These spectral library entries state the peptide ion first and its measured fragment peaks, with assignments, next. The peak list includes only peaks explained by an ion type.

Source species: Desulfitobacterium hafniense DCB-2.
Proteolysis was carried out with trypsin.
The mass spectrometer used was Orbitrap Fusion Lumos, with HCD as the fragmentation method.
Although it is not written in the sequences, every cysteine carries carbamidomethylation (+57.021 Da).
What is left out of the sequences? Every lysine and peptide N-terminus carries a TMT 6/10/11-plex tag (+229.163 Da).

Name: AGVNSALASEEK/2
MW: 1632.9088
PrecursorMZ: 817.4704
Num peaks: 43
230.17 100 intact tag
273.21 17 a1
301.21 23 b1
330.24 7 a2
358.23 39 b2
376.28 35 y1
429.31 31 a3
457.30 25 b3
505.32 23 y2
543.35 6 a4
571.34 28 b4
616.36 4 y3-H2O
630.38 17 a5
634.37 16 y3
640.37 5 b5-H2O
658.38 35 b5
701.42 20 a6
703.38 3 y4-H2O
711.40 5 b6-H2O
712.39 2 b6-NH3
721.40 34 y4
729.41 50 b6
792.44 41 y5
808.46 15 parent-H2O++
808.95 19 parent-NH3++
814.50 11 a7
825.47 3 b7-NH3
842.50 45 b7
905.52 27 y6
913.54 33 b8
972.57 4 a9
976.56 14 y7
1000.57 17 b9
1063.59 19 y8
1101.62 3 a10
1111.60 5 b10-H2O
1129.61 18 b10
1159.62 4 y9-H2O
1160.60 3 y9-NH3
1177.63 26 y9
1230.66 3 a11
1258.65 13 b11
1333.72 18 y11
Est. probability: 99%

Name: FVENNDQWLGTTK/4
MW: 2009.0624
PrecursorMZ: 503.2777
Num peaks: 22
102.06 12 E immonium
120.08 39 F immonium
159.09 68 W immonium
230.17 88 intact tag
309.20 8 y4-H2O++
349.25 26 a1
376.28 68 y1
377.24 100 b1
448.32 16 a2
476.31 85 b2
477.33 34 y2
577.36 10 a3
578.37 13 y3
605.35 47 b3
617.39 51 y4-H2O
635.40 46 y4
719.40 20 b4
730.47 21 y5-H2O
748.48 8 y5
948.47 16 b6
1059.50 9 b7-NH3
1076.53 14 b7
Est. probability: 99%

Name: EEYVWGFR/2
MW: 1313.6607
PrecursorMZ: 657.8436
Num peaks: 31
112.09 7 R-NH3 immonium
120.08 43 F immonium
136.08 22 Y immonium
158.09 26 y1-NH3
159.09 55 W immonium
175.12 66 y1
177.10 20 internal-GF-CO
205.10 7 internal-GF
230.17 88 intact tag
244.11 9 internal-WG
293.12 9 internal-EY
305.16 21 y2-NH3
322.19 7 y2
331.22 17 a1
359.22 27 b1
362.19 18 y3-NH3
379.21 12 y3
460.26 17 a2
488.26 69 b2
548.27 23 y4-NH3
565.29 17 y4
623.33 28 a3
651.32 100 b3
664.36 11 y5
722.40 21 a4
750.39 77 b4
827.43 30 y6
908.48 7 a5
936.47 17 b5
956.47 37 y7
993.50 31 b6
Est. probability: 99%